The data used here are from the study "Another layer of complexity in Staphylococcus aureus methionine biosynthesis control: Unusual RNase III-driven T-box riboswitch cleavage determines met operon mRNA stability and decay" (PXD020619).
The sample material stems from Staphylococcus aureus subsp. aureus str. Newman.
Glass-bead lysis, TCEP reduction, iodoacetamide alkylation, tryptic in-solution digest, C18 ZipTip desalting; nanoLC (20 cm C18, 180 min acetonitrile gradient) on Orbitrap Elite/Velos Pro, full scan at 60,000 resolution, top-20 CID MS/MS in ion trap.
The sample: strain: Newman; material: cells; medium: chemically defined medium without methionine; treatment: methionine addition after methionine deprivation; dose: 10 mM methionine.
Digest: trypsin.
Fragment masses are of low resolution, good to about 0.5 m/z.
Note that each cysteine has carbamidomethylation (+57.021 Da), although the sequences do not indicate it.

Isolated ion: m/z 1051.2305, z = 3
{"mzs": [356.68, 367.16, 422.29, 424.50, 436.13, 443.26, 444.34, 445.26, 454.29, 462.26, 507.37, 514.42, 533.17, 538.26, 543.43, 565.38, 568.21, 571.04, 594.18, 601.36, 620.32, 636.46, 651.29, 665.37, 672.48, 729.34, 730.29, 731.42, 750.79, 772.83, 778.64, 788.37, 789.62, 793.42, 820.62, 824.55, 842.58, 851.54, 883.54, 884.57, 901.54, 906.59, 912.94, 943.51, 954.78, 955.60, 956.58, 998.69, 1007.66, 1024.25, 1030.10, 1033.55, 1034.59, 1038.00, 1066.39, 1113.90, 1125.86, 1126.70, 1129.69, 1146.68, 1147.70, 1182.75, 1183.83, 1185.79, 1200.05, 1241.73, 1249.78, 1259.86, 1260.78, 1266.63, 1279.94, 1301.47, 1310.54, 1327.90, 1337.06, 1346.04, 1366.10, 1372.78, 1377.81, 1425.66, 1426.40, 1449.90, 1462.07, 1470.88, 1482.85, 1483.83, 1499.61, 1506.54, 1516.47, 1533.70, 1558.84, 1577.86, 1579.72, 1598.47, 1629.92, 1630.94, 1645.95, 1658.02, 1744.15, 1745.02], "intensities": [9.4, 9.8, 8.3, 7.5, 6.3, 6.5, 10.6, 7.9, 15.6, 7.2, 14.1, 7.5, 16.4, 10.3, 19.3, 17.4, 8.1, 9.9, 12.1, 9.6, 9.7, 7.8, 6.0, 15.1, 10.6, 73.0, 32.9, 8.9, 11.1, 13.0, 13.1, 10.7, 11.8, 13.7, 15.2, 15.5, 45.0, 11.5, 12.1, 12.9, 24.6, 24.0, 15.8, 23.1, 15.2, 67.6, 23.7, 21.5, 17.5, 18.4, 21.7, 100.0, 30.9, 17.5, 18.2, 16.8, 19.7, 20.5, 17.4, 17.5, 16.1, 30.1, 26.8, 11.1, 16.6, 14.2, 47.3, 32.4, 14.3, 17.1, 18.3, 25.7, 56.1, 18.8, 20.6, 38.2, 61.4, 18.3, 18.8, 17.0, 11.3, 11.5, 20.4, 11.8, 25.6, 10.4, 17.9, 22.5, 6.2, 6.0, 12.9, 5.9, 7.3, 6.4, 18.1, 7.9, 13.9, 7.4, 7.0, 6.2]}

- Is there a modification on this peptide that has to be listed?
  Yes, specifically a heavy SILAC label on K30.

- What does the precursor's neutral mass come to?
  The m/z less the proton mass (1.00728), all multiplied by 3, is 3150.670 Da.

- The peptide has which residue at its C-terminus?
  K, lysine.

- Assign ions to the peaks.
  y4 at 422.29 | b4-18 at 444.34 | b4 at 462.26 | b6 at 620.32 | y6 at 665.37 | b15^2 at 788.37 | y15^2 at 789.62 | y7 at 793.42 | y8 at 906.59 | y19^2 at 998.69 | b21^2 at 1066.39 | y11 at 1249.78 | y24^2 at 1266.63 | b25^2 or y25-18^2 at 1301.47 | y25^2 at 1310.54 | y26^2 at 1346.04 | b26^2 at 1366.10 | b13-18 at 1372.78 | y13 at 1449.90 | b28-18^2 or b14 at 1462.07 | b28^2 at 1470.88 | b29^2 at 1499.61 | y15 at 1577.86 | b16 at 1645.95 | y17-18 at 1744.15

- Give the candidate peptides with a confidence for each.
  ANYLASPQLVVAYALAGTVDIDLQNEPIGK(+8), 0.99

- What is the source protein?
  Aconitate hydratase A (acnA, P63433), residues 554 to 583.

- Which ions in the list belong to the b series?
  b4, b6, b15, b16, b21, b26, b28 and b29.

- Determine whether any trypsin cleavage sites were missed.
  Count: 0.